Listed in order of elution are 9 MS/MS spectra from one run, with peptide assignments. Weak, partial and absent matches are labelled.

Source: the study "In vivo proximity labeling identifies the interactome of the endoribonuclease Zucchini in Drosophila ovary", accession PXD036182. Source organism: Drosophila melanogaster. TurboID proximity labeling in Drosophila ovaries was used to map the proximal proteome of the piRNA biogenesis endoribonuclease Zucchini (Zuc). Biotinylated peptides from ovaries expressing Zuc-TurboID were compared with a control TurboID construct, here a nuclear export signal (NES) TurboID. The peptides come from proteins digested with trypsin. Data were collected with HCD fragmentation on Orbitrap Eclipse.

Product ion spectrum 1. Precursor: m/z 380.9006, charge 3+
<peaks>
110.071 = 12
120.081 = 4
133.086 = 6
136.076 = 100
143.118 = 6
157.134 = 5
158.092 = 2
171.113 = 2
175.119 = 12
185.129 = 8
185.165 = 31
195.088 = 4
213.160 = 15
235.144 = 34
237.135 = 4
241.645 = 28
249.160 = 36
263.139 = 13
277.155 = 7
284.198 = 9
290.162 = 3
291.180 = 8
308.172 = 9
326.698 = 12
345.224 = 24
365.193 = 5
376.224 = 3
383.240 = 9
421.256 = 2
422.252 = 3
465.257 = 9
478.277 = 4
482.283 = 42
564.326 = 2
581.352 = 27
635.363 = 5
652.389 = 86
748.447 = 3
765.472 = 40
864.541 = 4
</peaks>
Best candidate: LYVIAVHGIR, 99%
Calculated mass: 1139.6815 Da; Explained intensity: 97%; Cleavages seen: 7 of 9
Annotation:
<peaks>
110.071 = 12 Imm-H
120.081 = 4 ?
133.086 = 6 ?
136.076 = 100 Imm-Y
143.118 = 6 internal AV-CO
157.134 = 5 internal IA-CO
158.092 = 2 y1-NH3
171.113 = 2 internal AV
175.119 = 12 y1
185.129 = 8 internal IA
185.165 = 31 internal VI-CO
195.088 = 4 internal HG
213.160 = 15 internal VI
235.144 = 34 internal YV-CO
237.135 = 4 internal VH
241.645 = 28 y4²⁺
249.160 = 36 a2
263.139 = 13 internal YV
277.155 = 7 b2
284.198 = 9 internal VIA
290.162 = 3 ?
291.180 = 8 y5²⁺
308.172 = 9 internal AVH
326.698 = 12 y6²⁺
345.224 = 24 y3
365.193 = 5 internal AVHG
376.224 = 3 b3
383.240 = 9 y7²⁺
421.256 = 2 internal IAVH
422.252 = 3 ?
465.257 = 9 y4-NH3
478.277 = 4 ?
482.283 = 42 y4
564.326 = 2 y5-NH3
581.352 = 27 y5
635.363 = 5 y6-NH3
652.389 = 86 y6
748.447 = 3 y7-NH3
765.472 = 40 y7
864.541 = 4 y8
</peaks>

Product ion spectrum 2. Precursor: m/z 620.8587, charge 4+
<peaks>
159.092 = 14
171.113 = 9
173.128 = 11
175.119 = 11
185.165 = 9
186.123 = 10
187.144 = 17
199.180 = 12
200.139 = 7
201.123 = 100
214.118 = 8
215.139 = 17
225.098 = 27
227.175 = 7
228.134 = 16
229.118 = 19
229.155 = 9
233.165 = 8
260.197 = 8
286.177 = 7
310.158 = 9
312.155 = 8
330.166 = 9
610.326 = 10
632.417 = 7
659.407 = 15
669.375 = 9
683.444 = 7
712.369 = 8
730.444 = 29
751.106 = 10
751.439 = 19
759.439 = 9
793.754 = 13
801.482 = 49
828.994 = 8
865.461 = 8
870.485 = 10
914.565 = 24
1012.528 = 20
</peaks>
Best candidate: DITLVAHSKAVETSLLAAAELAKK as its M+1 isotope, 90%
Calculated mass: 2478.4057 Da; Explained intensity: 65%; Cleavages seen: 6 of 23; Species: Drosophila melanogaster
Annotation:
<peaks>
159.092 = 14 ?
171.113 = 9 internal VA
173.128 = 11 ?
175.119 = 11 ?
185.165 = 9 ?
186.123 = 10 ?
187.144 = 17 internal IT-CO
199.180 = 12 internal LL-CO
200.139 = 7 internal KA
201.123 = 100 a2
214.118 = 8 internal AAA
215.139 = 17 internal IT
225.098 = 27 internal HS
227.175 = 7 internal LL
228.134 = 16 ?
229.118 = 19 b2
229.155 = 9 ?
233.165 = 8 ?
260.197 = 8 ?
286.177 = 7 y5-NH3²⁺
310.158 = 9 ?
312.155 = 8 b3-H2O
330.166 = 9 b3
610.326 = 10 ?
632.417 = 7 ?
659.407 = 15 y6
669.375 = 9 ?
683.444 = 7 ?
712.369 = 8 ?
730.444 = 29 y7
751.106 = 10 y22³⁺
751.439 = 19 y22³⁺ iso1
759.439 = 9 ?
793.754 = 13 ?
801.482 = 49 y8
828.994 = 8 ?
865.461 = 8 ?
870.485 = 10 ?
914.565 = 24 y9
1012.528 = 20 ?
</peaks>

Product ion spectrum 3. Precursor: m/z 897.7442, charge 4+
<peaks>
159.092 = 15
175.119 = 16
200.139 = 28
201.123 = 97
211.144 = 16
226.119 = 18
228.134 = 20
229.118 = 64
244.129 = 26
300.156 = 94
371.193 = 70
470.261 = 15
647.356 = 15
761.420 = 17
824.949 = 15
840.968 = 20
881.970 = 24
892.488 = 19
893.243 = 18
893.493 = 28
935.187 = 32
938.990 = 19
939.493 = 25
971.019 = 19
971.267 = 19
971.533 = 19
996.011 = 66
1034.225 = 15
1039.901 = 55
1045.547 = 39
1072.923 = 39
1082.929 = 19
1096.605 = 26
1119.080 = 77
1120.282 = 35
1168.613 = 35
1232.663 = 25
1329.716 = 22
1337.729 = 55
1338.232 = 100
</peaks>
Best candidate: DLAAVSLDKPIKVFVNNNQQVAFNLRQEFIR as its M+1 isotope, 99%
Calculated mass: 3585.9420 Da; Explained intensity: 83%; Cleavages seen: 15 of 30; Species: Drosophila melanogaster
Annotation:
<peaks>
159.092 = 15 ?
175.119 = 16 y1
200.139 = 28 internal QV-CO
201.123 = 97 a2
211.144 = 16 internal PI
226.119 = 18 ?
228.134 = 20 internal QV
229.118 = 64 b2
244.129 = 26 internal DK
300.156 = 94 b3
371.193 = 70 b4
470.261 = 15 b5
647.356 = 15 y10²⁺
761.420 = 17 ?
824.949 = 15 y13²⁺
840.968 = 20 ?
881.970 = 24 y14²⁺
892.488 = 19 ?
893.243 = 18 prec-NH3⁴⁺
893.493 = 28 prec-NH3⁴⁺ iso1
935.187 = 32 ?
938.990 = 19 y15²⁺
939.493 = 25 y15²⁺ iso1
971.019 = 19 ?
971.267 = 19 ?
971.533 = 19 ?
996.011 = 66 y16²⁺
1034.225 = 15 ?
1039.901 = 55 y26³⁺
1045.547 = 39 y17²⁺
1072.923 = 39 y27³⁺
1082.929 = 19 ?
1096.605 = 26 y28³⁺
1119.080 = 77 y18²⁺
1120.282 = 35 y29³⁺
1168.613 = 35 y19²⁺
1232.663 = 25 y20²⁺
1329.716 = 22 ?
1337.729 = 55 y22²⁺
1338.232 = 100 y22²⁺ iso1
</peaks>

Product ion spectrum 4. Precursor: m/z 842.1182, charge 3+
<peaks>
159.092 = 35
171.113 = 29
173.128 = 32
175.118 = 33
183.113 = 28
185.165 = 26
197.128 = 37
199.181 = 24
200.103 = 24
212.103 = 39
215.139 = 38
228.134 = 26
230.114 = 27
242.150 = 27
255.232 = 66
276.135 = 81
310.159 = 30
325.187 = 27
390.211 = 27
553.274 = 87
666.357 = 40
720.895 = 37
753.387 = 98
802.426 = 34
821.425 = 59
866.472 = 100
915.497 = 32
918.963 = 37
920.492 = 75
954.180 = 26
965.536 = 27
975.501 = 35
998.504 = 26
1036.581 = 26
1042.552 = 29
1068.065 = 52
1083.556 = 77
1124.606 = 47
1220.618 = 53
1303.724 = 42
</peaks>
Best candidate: FQLGKLSSESLLHYVAQTFAAGR as its M+1 isotope, 90%
Calculated mass: 2522.3282 Da; Explained intensity: 40%; Cleavages seen: 9 of 22; Species: Drosophila melanogaster
Annotation:
<peaks>
159.092 = 35 ?
171.113 = 29 ?
173.128 = 32 ?
175.118 = 33 y1
183.113 = 28 ?
185.165 = 26 ?
197.128 = 37 ?
199.181 = 24 ?
200.103 = 24 internal AAG
212.103 = 39 ?
215.139 = 38 ?
228.134 = 26 ?
230.114 = 27 ?
242.150 = 27 ?
255.232 = 66 ?
276.135 = 81 b2
310.159 = 30 ?
325.187 = 27 ?
390.211 = 27 ?
553.274 = 87 ?
666.357 = 40 ?
720.895 = 37 b13²⁺
753.387 = 98 ?
802.426 = 34 b14²⁺
821.425 = 59 y8
866.472 = 100 ?
915.497 = 32 ?
918.963 = 37 y17²⁺
920.492 = 75 y9
954.180 = 26 ?
965.536 = 27 ?
975.501 = 35 y18²⁺
998.504 = 26 ?
1036.581 = 26 ?
1042.552 = 29 ?
1068.065 = 52 y20²⁺
1083.556 = 77 y10
1124.606 = 47 y21²⁺
1220.618 = 53 y11
1303.724 = 42 b12
</peaks>

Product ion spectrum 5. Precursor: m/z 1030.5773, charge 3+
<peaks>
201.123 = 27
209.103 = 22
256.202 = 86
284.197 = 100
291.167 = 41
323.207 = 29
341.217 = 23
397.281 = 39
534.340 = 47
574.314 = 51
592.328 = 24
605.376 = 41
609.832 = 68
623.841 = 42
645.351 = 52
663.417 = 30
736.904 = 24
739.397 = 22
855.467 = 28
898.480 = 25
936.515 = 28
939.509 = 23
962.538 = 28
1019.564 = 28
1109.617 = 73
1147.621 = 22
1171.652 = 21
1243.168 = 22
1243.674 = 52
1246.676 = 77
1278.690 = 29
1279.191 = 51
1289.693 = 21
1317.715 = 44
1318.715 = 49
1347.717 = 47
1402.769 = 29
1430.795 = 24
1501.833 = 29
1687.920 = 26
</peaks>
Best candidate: [Carbamidomethyl]-ILIHAGSGGVGQAAISVALAHGLTVFTTVGSK, 70%; or anything else, 30%
Annotation:
<peaks>
201.123 = 27 internal IS
209.103 = 22 internal HA
256.202 = 86 a2
284.197 = 100 b2
291.167 = 41 y3
323.207 = 29 ?
341.217 = 23 ?
397.281 = 39 b3
534.340 = 47 b4
574.314 = 51 b12²⁺
592.328 = 24 y6
605.376 = 41 b5
609.832 = 68 b13²⁺
623.841 = 42 y12²⁺
645.351 = 52 b14²⁺
663.417 = 30 ?
736.904 = 24 ?
739.397 = 22 y7
855.467 = 28 ?
898.480 = 25 y29³⁺
936.515 = 28 ?
939.509 = 23 y9
962.538 = 28 b10
1019.564 = 28 b11
1109.617 = 73 y11
1147.621 = 22 b12
1171.652 = 21 ?
1243.168 = 22 y27²⁺
1243.674 = 52 y27²⁺ iso1
1246.676 = 77 y12
1278.690 = 29 y28²⁺
1279.191 = 51 y28²⁺ iso1
1289.693 = 21 b14
1317.715 = 44 y13
1318.715 = 49 y13 iso1
1347.717 = 47 ?
1402.769 = 29 b15
1430.795 = 24 y14
1501.833 = 29 y15
1687.920 = 26 y17
</peaks>

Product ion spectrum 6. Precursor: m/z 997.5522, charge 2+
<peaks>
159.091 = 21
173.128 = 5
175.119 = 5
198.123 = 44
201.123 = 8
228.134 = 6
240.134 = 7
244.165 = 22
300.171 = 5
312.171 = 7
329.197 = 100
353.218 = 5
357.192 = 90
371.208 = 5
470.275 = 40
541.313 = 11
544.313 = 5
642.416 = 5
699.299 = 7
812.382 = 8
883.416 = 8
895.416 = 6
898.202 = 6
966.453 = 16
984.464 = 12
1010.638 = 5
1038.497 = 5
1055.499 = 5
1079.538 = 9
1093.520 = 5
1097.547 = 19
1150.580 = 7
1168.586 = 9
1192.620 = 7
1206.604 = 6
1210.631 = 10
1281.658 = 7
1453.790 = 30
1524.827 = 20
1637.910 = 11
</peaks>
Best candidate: [Carbamidomethyl]-IWIAPTSSYYLTALIPK, 35%; or anything else, 65%
Annotation:
<peaks>
159.091 = 21 Imm-W
173.128 = 5 ?
175.119 = 5 ?
198.123 = 44 ?
201.123 = 8 ?
228.134 = 6 ?
240.134 = 7 ?
244.165 = 22 y2
300.171 = 5 internal WI
312.171 = 7 ?
329.197 = 100 a2
353.218 = 5 ?
357.192 = 90 b2
371.208 = 5 internal WIA
470.275 = 40 b3
541.313 = 11 b4
544.313 = 5 ?
642.416 = 5 y6
699.299 = 7 internal PTSSYY
812.382 = 8 ?
883.416 = 8 ?
895.416 = 6 ?
898.202 = 6 ?
966.453 = 16 ?
984.464 = 12 ?
1010.638 = 5 ?
1038.497 = 5 ?
1055.499 = 5 ?
1079.538 = 9 ?
1093.520 = 5 ?
1097.547 = 19 ?
1150.580 = 7 ?
1168.586 = 9 ?
1192.620 = 7 ?
1206.604 = 6 ?
1210.631 = 10 ?
1281.658 = 7 ?
1453.790 = 30 y13
1524.827 = 20 y14
1637.910 = 11 y15
</peaks>

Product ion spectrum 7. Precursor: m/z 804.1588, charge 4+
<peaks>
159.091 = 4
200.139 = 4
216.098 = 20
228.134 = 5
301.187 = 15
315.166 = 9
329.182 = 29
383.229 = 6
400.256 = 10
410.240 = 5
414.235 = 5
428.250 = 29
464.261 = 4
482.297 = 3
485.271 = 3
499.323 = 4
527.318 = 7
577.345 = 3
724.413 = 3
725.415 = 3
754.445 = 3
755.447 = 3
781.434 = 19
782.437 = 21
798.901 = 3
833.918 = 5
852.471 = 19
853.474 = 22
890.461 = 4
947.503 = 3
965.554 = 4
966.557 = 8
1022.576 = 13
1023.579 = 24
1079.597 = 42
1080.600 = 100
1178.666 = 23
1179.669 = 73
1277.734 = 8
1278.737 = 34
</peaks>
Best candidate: LLATEMGPSDAYALLAANVMYDLSRRENK as its M+1 isotope, 60%; or anything else, 40%
Annotation:
<peaks>
159.091 = 4 ?
200.139 = 4 ?
216.098 = 20 ?
228.134 = 5 ?
301.187 = 15 ?
315.166 = 9 ?
329.182 = 29 ?
383.229 = 6 ?
400.256 = 10 ?
410.240 = 5 ?
414.235 = 5 ?
428.250 = 29 ?
464.261 = 4 ?
482.297 = 3 ?
485.271 = 3 ?
499.323 = 4 ?
527.318 = 7 ?
577.345 = 3 ?
724.413 = 3 ?
725.415 = 3 ?
754.445 = 3 ?
755.447 = 3 ?
781.434 = 19 ?
782.437 = 21 ?
798.901 = 3 ?
833.918 = 5 y14²⁺
852.471 = 19 ?
853.474 = 22 ?
890.461 = 4 y15²⁺
947.503 = 3 ?
965.554 = 4 ?
966.557 = 8 ?
1022.576 = 13 ?
1023.579 = 24 ?
1079.597 = 42 ?
1080.600 = 100 ?
1178.666 = 23 ?
1179.669 = 73 ?
1277.734 = 8 ?
1278.737 = 34 ?
</peaks>

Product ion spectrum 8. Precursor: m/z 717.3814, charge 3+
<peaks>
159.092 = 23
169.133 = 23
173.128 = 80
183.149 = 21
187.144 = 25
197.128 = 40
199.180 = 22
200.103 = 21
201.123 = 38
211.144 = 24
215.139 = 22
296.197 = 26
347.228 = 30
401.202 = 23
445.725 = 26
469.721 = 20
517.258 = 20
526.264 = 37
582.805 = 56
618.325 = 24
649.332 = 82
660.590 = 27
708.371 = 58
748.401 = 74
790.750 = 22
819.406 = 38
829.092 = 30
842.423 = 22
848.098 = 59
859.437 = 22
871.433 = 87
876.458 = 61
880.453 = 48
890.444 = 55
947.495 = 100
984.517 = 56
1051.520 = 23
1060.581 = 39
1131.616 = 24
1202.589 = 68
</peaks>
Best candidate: SLPVVYMTQALAQVC[Carbamidomethyl]AASLK, 90%
Calculated mass: 2149.1275 Da; Explained intensity: 40%; Cleavages seen: 9 of 19; Species: Drosophila melanogaster
Annotation:
<peaks>
159.092 = 23 ?
169.133 = 23 ?
173.128 = 80 a2
183.149 = 21 ?
187.144 = 25 ?
197.128 = 40 ?
199.180 = 22 ?
200.103 = 21 ?
201.123 = 38 b2
211.144 = 24 ?
215.139 = 22 ?
296.197 = 26 internal PVV
347.228 = 30 y3
401.202 = 23 ?
445.725 = 26 ?
469.721 = 20 ?
517.258 = 20 ?
526.264 = 37 ?
582.805 = 56 ?
618.325 = 24 y17³⁺
649.332 = 82 y6
660.590 = 27 ?
708.371 = 58 ?
748.401 = 74 y7
790.750 = 22 ?
819.406 = 38 y15-NH3²⁺
829.092 = 30 ?
842.423 = 22 ?
848.098 = 59 ?
859.437 = 22 y8-NH3
871.433 = 87 ?
876.458 = 61 y8
880.453 = 48 ?
890.444 = 55 ?
947.495 = 100 y9
984.517 = 56 ?
1051.520 = 23 ?
1060.581 = 39 y10
1131.616 = 24 y11
1202.589 = 68 ?
</peaks>

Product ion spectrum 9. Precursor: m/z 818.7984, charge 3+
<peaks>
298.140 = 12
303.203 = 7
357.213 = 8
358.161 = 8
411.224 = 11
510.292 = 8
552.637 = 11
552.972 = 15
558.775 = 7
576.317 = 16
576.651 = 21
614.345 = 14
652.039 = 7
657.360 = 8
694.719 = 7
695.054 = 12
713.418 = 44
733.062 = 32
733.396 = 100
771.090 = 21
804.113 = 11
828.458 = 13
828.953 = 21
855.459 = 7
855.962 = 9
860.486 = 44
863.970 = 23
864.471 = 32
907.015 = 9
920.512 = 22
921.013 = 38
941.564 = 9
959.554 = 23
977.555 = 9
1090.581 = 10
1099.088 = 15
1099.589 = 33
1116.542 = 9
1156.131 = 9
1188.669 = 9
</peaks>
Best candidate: IGRGNGFADLDIGLLIELGAITPK as its M+1 isotope, 50%; or anything else, 50%
Annotation:
<peaks>
298.140 = 12 ?
303.203 = 7 ?
357.213 = 8 ?
358.161 = 8 ?
411.224 = 11 ?
510.292 = 8 ?
552.637 = 11 ?
552.972 = 15 ?
558.775 = 7 b11²⁺
576.317 = 16 ?
576.651 = 21 ?
614.345 = 14 ?
652.039 = 7 ?
657.360 = 8 ?
694.719 = 7 ?
695.054 = 12 ?
713.418 = 44 ?
733.062 = 32 ?
733.396 = 100 ?
771.090 = 21 ?
804.113 = 11 ?
828.458 = 13 ?
828.953 = 21 ?
855.459 = 7 ?
855.962 = 9 ?
860.486 = 44 ?
863.970 = 23 ?
864.471 = 32 ?
907.015 = 9 ?
920.512 = 22 ?
921.013 = 38 ?
941.564 = 9 y9
959.554 = 23 ?
977.555 = 9 ?
1090.581 = 10 ?
1099.088 = 15 ?
1099.589 = 33 ?
1116.542 = 9 b11
1156.131 = 9 ?
1188.669 = 9 ?
</peaks>